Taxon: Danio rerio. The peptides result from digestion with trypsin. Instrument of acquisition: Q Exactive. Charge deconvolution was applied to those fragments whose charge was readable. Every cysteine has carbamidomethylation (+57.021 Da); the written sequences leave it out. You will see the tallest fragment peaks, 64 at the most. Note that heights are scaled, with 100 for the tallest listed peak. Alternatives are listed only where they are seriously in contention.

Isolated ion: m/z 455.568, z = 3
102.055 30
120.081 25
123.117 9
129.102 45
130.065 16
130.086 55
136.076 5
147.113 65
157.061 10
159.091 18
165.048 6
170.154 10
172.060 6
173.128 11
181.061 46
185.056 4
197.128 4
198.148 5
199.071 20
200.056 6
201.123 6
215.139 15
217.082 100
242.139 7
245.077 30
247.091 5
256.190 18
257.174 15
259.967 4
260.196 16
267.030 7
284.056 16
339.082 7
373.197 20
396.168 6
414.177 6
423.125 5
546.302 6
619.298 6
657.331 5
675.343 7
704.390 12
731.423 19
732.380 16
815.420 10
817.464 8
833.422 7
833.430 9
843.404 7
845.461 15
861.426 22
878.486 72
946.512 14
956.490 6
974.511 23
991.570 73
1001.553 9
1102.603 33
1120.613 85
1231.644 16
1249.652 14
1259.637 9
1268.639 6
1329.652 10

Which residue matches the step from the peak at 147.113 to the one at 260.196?
The observed gap, 113.083, agrees with the residue mass of leucine or isoleucine (L/I), 113.084.

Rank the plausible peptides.
DEELFREWLK [firm]

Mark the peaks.
* 147.113 = y(1)
* 260.196 = y(2)
* 731.423 = y(5)
* 878.486 = y(6)
* 991.570 = y(7)
* 1120.613 = y(8)
* 1249.652 = y(9)
* 245.077 = b(2)
* 129.102 = y(1)-H2O
* 130.086 = y(1)-NH3
* 1102.603 = y(8)-H2O
* 1231.644 = y(9)-H2O
* 217.082 = a(2)
* 546.302 = int. ELFR
* 619.298 = int. FREW
* 102.055 = imm. E
* 120.081 = imm. F
* 159.091 = imm. W

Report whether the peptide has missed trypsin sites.
Count: 1. Location: after R6.

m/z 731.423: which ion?
m/z 731.423, ion y(5), the last 5 residues (REWLK), charge 1+.